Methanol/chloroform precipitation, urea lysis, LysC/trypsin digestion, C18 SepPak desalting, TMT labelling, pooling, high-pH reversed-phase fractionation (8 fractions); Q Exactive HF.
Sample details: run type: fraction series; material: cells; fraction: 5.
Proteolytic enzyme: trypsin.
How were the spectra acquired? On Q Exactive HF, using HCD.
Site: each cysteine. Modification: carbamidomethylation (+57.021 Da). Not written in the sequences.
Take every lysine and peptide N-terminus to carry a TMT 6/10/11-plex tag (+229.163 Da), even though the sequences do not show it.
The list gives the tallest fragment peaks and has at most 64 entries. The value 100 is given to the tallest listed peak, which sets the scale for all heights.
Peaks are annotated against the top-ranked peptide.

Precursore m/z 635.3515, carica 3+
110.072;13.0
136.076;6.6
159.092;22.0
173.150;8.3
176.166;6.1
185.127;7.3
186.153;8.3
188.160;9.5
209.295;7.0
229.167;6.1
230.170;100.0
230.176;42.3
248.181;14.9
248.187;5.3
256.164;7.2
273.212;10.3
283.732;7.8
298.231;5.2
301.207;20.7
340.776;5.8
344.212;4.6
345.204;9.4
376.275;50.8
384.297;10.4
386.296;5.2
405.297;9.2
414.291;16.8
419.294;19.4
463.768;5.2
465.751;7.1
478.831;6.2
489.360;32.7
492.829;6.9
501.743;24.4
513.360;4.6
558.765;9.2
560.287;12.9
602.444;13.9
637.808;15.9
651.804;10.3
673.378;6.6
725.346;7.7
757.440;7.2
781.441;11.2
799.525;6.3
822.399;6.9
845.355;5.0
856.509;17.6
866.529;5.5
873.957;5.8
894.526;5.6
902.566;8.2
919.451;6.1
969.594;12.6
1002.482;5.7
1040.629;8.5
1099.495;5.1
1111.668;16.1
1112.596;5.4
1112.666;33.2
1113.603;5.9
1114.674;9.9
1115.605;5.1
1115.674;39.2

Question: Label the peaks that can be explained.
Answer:
y1 +K: 376.275
y2 +I: 489.360
y3 +L: 602.444
y5 +NW: 902.566
b1 +N: 344.212
b3 +TD: 560.287
b7: 1002.482
b7^2: 501.743
b8^2 +N: 558.765
b9^2 +W: 651.804
b8-NH3: 1099.495
immonium W: 159.092
intact tag: 230.170

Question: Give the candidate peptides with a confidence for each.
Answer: NTDRGNDNWLIK, 0.99